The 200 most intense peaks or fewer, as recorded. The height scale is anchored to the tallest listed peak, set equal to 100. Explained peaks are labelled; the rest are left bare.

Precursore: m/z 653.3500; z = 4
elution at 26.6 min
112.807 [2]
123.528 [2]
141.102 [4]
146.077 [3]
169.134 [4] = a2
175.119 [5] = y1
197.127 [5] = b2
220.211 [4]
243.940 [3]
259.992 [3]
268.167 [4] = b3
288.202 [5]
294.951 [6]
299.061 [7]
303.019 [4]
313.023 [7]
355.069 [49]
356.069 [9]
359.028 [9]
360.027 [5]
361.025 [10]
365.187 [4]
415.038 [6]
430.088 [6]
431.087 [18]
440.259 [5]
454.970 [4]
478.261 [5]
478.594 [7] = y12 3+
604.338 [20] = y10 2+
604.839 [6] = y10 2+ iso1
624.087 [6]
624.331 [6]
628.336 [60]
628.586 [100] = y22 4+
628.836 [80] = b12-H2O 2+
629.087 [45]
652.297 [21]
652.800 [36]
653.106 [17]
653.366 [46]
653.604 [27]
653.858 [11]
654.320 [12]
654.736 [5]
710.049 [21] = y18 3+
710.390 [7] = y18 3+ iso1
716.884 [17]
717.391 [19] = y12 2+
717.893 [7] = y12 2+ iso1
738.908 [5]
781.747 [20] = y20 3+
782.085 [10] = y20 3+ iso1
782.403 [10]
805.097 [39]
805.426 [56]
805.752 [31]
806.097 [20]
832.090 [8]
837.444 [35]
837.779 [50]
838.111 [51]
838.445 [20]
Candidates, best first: {"VPASQPRPESKPESQ[Deamidated]IPPQRPQR": "30%", "VPASQPRPESKPESQIPPQ[Deamidated]RPQR": "25%", "VPASQPRPESKPESQIPPQRPQ[Deamidated]R": "25%", "another sequence or form": "20%"}
Protein: Ras GTPase-activating protein-binding protein 1 (G3BP1, Q13283) | Position in protein: 277-299 | Observed mass: 2609.371 Da

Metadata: This sample is of Homo sapiens origin. Digested with trypsin. MS/MS fragmentation: HCD.